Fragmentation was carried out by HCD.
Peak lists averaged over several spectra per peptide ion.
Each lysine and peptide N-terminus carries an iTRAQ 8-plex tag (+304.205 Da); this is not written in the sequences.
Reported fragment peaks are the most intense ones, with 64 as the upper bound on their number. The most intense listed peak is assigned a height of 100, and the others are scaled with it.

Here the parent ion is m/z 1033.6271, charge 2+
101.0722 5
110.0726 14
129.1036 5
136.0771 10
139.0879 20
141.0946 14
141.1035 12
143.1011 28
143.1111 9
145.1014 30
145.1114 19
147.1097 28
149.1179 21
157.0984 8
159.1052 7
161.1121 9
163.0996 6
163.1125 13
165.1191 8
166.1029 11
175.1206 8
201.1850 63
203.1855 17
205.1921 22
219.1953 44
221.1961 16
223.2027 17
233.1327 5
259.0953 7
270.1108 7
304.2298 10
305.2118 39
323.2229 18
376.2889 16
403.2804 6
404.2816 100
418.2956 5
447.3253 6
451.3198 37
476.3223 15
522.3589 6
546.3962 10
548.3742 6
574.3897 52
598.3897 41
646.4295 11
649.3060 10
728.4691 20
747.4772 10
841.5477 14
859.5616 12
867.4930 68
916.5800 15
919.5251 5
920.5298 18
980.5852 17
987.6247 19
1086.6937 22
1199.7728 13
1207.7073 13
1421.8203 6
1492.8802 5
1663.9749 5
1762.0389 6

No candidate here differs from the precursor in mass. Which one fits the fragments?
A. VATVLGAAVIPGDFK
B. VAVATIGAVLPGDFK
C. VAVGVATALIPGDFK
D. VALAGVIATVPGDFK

The answer is B. Number of matched b and y ions: 9 for A, 14 for B, 9 for C and 5 for D.

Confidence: 99%
Peak assignments: int(PGD) at 270.1108, tag ion at 305.2118, a1 at 376.2889, b1 at 404.2816, a2 at 447.3253, y1 at 451.3198, a3 at 546.3962, b3 at 574.3897, y2 at 598.3897, b5-H2O at 728.4691, b6-H2O at 841.5477, b6 at 859.5616, y5 at 867.4930, b7 at 916.5800, y6 at 980.5852, b8 at 987.6247, b9 at 1086.6937, b10 at 1199.7728, y9 at 1207.7073, y11 at 1421.8203, y12 at 1492.8802